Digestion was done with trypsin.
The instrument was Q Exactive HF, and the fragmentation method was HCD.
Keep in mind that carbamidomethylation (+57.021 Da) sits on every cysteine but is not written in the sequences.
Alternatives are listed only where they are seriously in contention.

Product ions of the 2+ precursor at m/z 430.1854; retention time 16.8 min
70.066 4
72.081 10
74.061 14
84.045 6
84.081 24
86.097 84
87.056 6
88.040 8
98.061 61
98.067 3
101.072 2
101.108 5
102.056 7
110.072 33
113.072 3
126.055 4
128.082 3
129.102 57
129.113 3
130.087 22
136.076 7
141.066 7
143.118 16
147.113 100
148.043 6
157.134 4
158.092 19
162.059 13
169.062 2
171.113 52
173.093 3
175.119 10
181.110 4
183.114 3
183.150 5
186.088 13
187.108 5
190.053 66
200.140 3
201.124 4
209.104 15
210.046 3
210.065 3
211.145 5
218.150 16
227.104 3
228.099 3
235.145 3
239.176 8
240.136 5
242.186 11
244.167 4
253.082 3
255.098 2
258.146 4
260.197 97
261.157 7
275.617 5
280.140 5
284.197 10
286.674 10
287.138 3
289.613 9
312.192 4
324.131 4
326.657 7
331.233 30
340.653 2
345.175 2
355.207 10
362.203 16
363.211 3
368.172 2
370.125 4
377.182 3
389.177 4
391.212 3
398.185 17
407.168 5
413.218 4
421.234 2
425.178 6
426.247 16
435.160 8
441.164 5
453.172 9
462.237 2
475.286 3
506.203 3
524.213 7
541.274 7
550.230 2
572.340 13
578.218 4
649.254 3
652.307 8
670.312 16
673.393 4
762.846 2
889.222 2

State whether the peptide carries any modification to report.
Yes - acetylation on the N-terminus and oxidation on M1.

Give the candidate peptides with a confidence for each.
- [Acetyl]-M[Oxidation]EDAHAK	0.99

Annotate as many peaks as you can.
m/z 84.045: immonium E-H2O
m/z 84.081: immonium K-NH3
m/z 88.040: immonium D
m/z 101.108: immonium K
m/z 102.056: immonium E
m/z 110.072: immonium H
m/z 129.102: y1-H2O
m/z 130.087: y1-NH3
m/z 147.113: y1
m/z 162.059: a1
m/z 190.053: b1
m/z 200.140: y2-H2O
m/z 201.124: y2-NH3
m/z 218.150: y2
m/z 255.098: b2-CH4SO
m/z 280.140: AHA internal
m/z 324.131: DAH internal
m/z 326.657: y6-H2O²⁺
m/z 355.207: y3
m/z 370.125: b3-CH4SO
m/z 398.185: precursor-CH4SO²⁺
m/z 426.247: y4
m/z 441.164: b4-CH4SO
m/z 453.172: EDAH internal
m/z 541.274: y5
m/z 578.218: b5-CH4SO
m/z 649.254: b6-CH4SO
m/z 652.307: y6-H2O
m/z 670.312: y6

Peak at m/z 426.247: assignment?
For m/z 426.247, the assignment is y4: the last 4 residues (AHAK), charge 1+.

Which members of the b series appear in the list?
b1.

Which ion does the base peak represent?
m/z 147.113 is y1: the last residue (K), charge 1+.

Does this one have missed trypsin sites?
No, none.